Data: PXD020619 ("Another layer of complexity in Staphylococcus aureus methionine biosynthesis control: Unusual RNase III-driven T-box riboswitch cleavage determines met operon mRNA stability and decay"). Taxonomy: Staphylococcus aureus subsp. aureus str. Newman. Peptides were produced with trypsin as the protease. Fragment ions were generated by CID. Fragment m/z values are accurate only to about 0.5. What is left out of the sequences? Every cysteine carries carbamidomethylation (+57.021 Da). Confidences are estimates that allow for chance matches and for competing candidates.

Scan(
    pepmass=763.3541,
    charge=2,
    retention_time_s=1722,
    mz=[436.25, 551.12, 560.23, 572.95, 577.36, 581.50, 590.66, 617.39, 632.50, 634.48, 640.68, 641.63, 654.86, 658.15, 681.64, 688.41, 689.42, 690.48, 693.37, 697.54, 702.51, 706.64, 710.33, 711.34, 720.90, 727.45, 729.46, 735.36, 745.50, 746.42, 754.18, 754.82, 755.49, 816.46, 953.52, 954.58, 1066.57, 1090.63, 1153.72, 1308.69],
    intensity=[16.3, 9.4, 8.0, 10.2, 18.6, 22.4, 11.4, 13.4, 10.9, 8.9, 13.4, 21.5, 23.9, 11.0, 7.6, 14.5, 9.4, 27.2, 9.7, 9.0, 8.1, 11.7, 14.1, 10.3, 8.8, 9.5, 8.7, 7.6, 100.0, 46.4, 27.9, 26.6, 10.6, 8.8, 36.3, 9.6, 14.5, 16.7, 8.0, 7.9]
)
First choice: NEESIHQHDAFAK (99%)
Formula: C65H96N20O23
Bonds covered: 10 of 12
Protein: GTP cyclohydrolase FolE2 (folE2, A6QEL9)
Ion assignments:
y4 436.25
y6 688.41
y7 816.46
y8 953.52
y9 1066.57
y10 1153.72
y10 2+ 577.36
y12 2+ 706.64
b6 710.33
b9 1090.63
b10 2+ 581.50
b11 1308.69
b11 2+ 654.86
b12 2+ 690.48
y12-H2O 2+ 697.54
b6-NH3 693.37
p-H2O 2+ 754.18
y8 13C 954.58